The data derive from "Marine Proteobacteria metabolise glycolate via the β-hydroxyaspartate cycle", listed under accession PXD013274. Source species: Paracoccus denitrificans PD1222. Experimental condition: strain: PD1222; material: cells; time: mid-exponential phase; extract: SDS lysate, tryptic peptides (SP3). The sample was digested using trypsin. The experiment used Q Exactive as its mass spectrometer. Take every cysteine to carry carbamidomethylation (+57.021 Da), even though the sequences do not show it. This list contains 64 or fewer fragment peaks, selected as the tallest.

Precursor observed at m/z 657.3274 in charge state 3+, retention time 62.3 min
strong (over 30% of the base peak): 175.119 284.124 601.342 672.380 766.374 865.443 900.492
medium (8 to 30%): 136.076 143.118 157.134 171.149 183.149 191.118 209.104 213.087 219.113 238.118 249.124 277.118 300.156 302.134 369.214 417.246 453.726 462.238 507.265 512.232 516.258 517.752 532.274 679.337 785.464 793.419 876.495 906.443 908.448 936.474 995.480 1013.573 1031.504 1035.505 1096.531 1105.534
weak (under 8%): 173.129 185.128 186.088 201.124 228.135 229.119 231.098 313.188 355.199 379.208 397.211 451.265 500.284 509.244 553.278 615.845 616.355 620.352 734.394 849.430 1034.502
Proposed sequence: AGIHQLNDGQAVSFDLER (secure)
Mods: none
Formula: C84H132N26O29
Precursor error: -2.5 ppm
Explained intensity: 36%
Bonds covered: 13 of 17
Fragment matches: 175.119 y1, 417.246 y3, 532.274 y4, 679.337 y5, 766.374 y6, 865.443 y7, 936.474 y8, 379.208 b4, 507.265 b5, 620.352 b6, 734.394 b7, 849.430 b8, 906.443 b9, 453.726 b9^2, 1034.502 b10, 517.752 b10^2, 1105.534 b11, 553.278 b11^2, 509.244 b10-17^2
Probable second peptide in the scan: ETAIDLAANAAVR (2+), giving 231.098 b2, 302.134 b3, 601.342 y6, 672.380 y7, 785.464 y8, 900.492 y9, 1013.573 y10